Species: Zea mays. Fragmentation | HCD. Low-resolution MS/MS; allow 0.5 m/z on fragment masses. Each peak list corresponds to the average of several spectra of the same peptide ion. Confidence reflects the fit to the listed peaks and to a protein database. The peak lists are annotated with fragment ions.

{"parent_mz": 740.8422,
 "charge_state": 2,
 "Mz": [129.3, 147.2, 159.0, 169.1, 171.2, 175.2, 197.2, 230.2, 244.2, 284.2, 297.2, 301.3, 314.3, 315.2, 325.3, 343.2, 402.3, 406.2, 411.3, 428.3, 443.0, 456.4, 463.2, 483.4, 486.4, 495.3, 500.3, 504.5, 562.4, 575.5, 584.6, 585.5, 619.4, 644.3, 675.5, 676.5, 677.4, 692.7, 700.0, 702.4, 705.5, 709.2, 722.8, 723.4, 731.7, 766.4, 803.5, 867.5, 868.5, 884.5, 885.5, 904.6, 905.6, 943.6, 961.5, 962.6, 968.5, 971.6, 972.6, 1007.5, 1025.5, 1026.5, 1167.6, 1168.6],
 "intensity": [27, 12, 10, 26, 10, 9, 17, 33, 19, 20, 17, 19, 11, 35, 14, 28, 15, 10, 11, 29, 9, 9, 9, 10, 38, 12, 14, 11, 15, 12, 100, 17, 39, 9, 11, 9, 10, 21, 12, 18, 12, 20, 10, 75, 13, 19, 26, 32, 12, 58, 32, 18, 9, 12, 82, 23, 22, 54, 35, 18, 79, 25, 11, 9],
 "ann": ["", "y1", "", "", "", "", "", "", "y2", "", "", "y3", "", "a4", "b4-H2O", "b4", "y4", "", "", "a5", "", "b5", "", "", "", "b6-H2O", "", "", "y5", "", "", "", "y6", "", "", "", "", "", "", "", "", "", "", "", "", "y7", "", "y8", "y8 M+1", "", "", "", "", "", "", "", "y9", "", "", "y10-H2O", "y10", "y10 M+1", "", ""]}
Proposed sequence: LN[Deamidated]GGLGTTM[Oxidation]GC[Carbamidomethyl]TGPK
Match confidence: near certain
Mods: deamidation on N2, oxidation on M9 and carbamidomethylation on C11
Bond coverage: 11 of 14